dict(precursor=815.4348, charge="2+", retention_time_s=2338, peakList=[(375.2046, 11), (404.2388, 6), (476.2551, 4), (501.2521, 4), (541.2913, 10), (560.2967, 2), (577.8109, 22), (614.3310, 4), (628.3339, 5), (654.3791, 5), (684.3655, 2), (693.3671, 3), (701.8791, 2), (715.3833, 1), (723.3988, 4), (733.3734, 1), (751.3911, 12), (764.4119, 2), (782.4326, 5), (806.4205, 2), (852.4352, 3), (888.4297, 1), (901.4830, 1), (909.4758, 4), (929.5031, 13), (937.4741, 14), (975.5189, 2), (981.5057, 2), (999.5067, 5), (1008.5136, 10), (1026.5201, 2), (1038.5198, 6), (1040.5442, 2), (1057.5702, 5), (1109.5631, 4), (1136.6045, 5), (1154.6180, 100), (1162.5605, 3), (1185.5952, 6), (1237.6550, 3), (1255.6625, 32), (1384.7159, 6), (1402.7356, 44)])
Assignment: NIFTPQFQLHWAK 99%
Molecular formula: C79H112N20O18
Cleavages seen: 9 of 12
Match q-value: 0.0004
Observed mass: 1628.855 Da
Order not shown by the fragments: N1-I2, W11-K13
Fragment annotation: b3 375.2046, y3 404.2388, b4 476.2551, int(PQFQ) 501.2521, y4 541.2913, y9²⁺ 577.8109, int(PQFQL) 614.3310, y10²⁺ 628.3339, y5 654.3791, y11-NH3²⁺ 693.3671, y11²⁺ 701.8791, b12-H2O²⁺ 733.3734, int(PQFQLH) 751.3911, y6 782.4326, parent-H2O²⁺ 806.4205, y7 929.5031, y8-NH3 1040.5442, y8 1057.5702, y9 1154.6180, y10-H2O 1237.6550, y10 1255.6625, y11-H2O 1384.7159, y11 1402.7356

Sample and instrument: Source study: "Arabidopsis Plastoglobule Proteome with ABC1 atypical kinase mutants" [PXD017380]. The sample was prepared from Arabidopsis thaliana. Sample conditions: strain: Col-0; time: 2.5 weeks growth; medium: soil, 16 hour photoperiod. Proteins were subjected to digestion with trypsin. Recorded on Q Exactive.